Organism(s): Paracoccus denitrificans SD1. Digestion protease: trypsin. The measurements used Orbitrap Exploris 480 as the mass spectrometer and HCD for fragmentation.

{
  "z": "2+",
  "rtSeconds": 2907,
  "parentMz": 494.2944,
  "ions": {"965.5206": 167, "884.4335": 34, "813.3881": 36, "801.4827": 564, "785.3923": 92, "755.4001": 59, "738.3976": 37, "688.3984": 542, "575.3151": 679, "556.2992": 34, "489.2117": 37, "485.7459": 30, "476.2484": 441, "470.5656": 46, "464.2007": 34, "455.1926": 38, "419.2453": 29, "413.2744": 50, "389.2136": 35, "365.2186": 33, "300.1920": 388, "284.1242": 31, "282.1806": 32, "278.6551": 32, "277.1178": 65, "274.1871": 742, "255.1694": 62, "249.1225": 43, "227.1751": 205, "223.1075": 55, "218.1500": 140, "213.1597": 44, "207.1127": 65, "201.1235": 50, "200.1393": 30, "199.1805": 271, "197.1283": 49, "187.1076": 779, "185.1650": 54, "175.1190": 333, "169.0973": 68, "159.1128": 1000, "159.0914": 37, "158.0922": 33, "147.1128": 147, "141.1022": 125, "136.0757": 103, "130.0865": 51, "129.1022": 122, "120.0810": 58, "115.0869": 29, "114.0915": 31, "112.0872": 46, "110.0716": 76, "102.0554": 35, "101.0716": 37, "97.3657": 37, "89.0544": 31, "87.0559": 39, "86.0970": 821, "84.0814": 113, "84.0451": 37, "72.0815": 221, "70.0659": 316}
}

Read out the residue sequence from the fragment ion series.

Precursor m/z = 494.2944, charge = 2+, neutral mass = 986.574 Da.

The y ions, taken from the C-terminus, build up from water plus a proton (19.018):
y1 175.1190: +156.1012 = R
y2 274.1871: +99.0681 = V
y3 389.2136: +115.0265 = D
y4 476.2484: +87.0348 = S
y5 575.3151: +99.0667 = V
y6 688.3984: +113.0833 = L/I
y7 801.4827: +113.0843 = L/I
Subtracting the last y ion from MH+: 186.10 = a mass that would fit W, or S + V

The b-ion series, read from the N-terminus, with a start of 1.007 (one proton):
b2 187.1076: +186.1003 = a mass that would fit S + V
b3 300.1920: +113.0844 = L/I
b4 413.2744: +113.0824 = L/I

Partial sequence: (186.1003 Da)LLVSDVR. Any L could be I.

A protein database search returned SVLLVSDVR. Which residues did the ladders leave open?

SV weighs 186.100, for the gap of 186.1003.
Calculated mass 986.576 Da; observed 986.574 Da.

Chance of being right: 99%
Fragment ions: y(1)+ 175.1190 | y(2)+ 274.1871 | y(3)+ 389.2136 | y(4)+ 476.2484 | y(5)+ 575.3151 | y(6)+ 688.3984 | y(7)+ 801.4827 | b(2)+ 187.1076 | b(3)+ 300.1920 | b(4)+ 413.2744 | y(1)-NH3+ 158.0922 | b(2)-H2O+ 169.0973 | b(3)-H2O+ 282.1806 | a(2)+ 159.1128 | internal-VL-CO 185.1650 | internal-LL-CO 199.1805 | internal-VL 213.1597 | internal-LL 227.1751 | Imm-V 72.0815 | Imm-L/I 86.0970 | Imm-R-NH3 112.0872